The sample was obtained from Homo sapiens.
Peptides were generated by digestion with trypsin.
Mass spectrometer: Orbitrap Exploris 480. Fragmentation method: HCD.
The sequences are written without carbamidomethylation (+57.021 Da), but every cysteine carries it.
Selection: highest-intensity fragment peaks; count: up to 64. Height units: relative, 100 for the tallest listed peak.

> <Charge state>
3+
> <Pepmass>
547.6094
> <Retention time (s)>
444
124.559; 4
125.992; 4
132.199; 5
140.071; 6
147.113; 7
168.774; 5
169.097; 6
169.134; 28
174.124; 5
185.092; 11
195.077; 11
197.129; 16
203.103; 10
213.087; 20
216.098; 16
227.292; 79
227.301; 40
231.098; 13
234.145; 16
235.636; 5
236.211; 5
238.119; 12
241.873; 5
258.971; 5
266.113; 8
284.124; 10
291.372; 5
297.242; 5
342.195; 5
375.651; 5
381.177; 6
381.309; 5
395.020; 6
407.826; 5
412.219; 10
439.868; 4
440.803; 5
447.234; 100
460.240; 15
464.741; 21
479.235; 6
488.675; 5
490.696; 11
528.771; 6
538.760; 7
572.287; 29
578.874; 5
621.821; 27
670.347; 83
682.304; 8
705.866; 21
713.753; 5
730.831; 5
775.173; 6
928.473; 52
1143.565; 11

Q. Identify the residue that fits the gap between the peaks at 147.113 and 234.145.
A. The separation is 87.032, consistent with serine (S) at residue mass 87.032.

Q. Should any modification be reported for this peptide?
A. None.

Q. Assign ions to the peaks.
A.
y1 147.113
y2 234.145
y4 460.240
y8 928.473
y8 2+ 464.741
y9 2+ 528.771
y10 1143.565
y10 2+ 572.287
y11 2+ 621.821
y12 2+ 670.347
y12 3+ 447.234
y13 2+ 705.866
b2 231.098
b2-H2O 213.087
b3-H2O 284.124
b4-H2O 381.177
a2 203.103
int(AP) 169.097
int(PV-CO) 169.134
int(PV) 197.129
int(SQ) 216.098
int(PVSQ) 412.219

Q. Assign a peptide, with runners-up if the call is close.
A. ETAPVSQPENKPESK, 0.99